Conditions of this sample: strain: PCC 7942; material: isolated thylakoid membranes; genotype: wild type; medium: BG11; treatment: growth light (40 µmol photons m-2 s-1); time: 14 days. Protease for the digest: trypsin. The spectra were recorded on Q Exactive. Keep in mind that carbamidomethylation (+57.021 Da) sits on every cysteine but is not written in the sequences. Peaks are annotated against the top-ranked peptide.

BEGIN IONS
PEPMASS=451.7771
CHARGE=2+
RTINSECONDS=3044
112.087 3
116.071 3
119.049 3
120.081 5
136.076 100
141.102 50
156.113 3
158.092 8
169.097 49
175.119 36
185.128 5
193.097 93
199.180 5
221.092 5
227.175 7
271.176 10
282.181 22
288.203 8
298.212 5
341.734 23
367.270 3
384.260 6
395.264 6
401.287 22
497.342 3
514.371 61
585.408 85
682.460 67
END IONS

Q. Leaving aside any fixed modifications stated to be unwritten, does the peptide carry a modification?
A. No, there is none to report.

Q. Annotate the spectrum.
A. 175.119 is y1, 288.203 is y2, 401.287 is y3, 514.371 is y4, 585.408 is y5, 682.460 is y6, 341.734 is y6²⁺, 221.092 is b2, 158.092 is y1-NH3, 271.176 is y2-NH3, 384.260 is y3-NH3, 497.342 is y4-NH3, 193.097 is a2, 141.102 is internal-PA-CO, 169.097 is internal-PA, 185.128 is internal-AL, 199.180 is internal-LL-CO, 227.175 is internal-LL, 282.181 is internal-PAL, 298.212 is internal-ALL, 395.264 is internal-PALL, 112.087 is imm R-NH3, 136.076 is imm Y

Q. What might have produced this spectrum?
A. GYPALLLR (firm)

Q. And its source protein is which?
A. Signal peptide peptidase A. Serine peptidase. MEROPS family S49 (Synpcc7942_1916, Q31LX3), residues 41 to 48.

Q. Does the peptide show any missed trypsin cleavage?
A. Zero missed sites.

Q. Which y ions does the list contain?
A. y1, y2, y3, y4, y5 and y6.

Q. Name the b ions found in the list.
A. b2.